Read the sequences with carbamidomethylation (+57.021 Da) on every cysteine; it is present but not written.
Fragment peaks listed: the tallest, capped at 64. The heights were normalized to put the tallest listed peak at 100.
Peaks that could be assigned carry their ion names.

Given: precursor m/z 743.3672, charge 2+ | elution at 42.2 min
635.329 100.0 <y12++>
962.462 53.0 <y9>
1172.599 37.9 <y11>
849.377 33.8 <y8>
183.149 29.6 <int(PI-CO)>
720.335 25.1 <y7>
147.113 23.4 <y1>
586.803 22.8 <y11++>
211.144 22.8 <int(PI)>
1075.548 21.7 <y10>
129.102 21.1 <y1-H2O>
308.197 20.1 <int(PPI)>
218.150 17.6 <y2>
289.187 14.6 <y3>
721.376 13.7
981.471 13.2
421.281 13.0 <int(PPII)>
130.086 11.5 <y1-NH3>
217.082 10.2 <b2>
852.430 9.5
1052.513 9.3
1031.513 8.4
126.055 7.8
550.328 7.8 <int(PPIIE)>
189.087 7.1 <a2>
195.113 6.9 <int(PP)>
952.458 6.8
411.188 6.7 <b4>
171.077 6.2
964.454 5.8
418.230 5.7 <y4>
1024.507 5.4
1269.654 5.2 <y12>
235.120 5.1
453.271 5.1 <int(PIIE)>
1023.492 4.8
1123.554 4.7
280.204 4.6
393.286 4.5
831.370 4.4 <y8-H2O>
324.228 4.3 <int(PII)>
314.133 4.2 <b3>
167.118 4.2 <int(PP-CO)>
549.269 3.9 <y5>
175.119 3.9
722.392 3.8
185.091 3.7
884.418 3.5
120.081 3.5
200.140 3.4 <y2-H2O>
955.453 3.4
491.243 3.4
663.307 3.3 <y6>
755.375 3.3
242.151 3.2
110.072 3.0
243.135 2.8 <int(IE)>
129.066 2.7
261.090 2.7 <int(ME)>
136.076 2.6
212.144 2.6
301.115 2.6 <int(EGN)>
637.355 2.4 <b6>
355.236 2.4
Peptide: TDPPIIEGNMEAAK, 0.99
Mods: none
Cleavages seen: 12 of 13
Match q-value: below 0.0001
Protein: Contactin-1 (CNTN1, G1SX46)
Neutral mass: 1484.720 Da
Stretches of unproven order: T1-D2

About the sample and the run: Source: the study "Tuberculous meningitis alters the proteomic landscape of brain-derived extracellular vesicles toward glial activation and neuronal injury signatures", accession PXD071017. The sample was sourced from Oryctolagus cuniculus. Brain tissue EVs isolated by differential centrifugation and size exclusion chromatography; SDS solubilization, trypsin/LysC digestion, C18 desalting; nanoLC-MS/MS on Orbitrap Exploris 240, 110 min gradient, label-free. Conditions of this sample: material: brain-derived extracellular vesicles. Protein digestion was performed with trypsin. Mass spectrometer used: Orbitrap Exploris 240.